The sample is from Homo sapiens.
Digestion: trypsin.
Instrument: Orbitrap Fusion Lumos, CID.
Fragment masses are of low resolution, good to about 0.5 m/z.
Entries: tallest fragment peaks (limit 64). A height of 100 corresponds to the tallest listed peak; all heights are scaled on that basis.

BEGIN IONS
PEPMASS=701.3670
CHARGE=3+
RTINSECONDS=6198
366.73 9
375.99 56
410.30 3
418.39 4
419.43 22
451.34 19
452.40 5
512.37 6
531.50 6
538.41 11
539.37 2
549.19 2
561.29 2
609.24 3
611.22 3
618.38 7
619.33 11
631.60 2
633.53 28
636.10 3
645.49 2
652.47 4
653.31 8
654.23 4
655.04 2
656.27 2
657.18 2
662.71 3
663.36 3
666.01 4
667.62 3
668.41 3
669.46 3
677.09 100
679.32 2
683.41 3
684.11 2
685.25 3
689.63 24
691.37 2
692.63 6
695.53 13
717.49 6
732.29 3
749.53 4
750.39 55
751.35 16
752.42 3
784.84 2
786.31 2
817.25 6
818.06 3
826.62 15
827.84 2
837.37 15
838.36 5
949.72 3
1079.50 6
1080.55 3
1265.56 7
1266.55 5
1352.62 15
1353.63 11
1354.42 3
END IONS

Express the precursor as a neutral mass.
2101.079 Da, where the mass equals 3 times (m/z − 1.00728).

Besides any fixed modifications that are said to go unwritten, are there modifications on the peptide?
Yes. Modification(s): a TMTpro tag on the N-terminus, carbamidomethylation on C5 and a TMTpro tag on K12.

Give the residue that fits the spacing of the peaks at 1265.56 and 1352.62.
Between the peaks lies a gap of 87.06, matching serine (S), for which the residue mass is 87.03.

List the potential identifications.
* [TMTpro]-IIWSC[Carbamidomethyl]DWSPDSK[TMTpro]	high

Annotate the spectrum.
y4(2+) 375.99, b1 418.39, y5(2+) 419.43, y1 451.34, y1 iso1 452.40, y6(2+) 512.37, y2 538.41, y2 iso1 539.37, b7(2+) 633.53, y3 653.31, y3 iso1 654.23, b8(2+) 677.09, p-H2O(3+) 695.53, b3 717.49, y4 750.39, y4 iso1 751.35, b11(2+) 826.62, y5 837.37, y5 iso1 838.36, b6 1079.50, b6 iso1 1080.55, b7 1265.56, b7 iso1 1266.55, b8 1352.62, b8 iso1 1353.63

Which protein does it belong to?
Elongator complex protein 2 (ELP2, Q6IA86), residues 671 to 682.

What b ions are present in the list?
b1, b3, b6, b7, b8 and b11.

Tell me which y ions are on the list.
y1, y2, y3, y4, y5 and y6.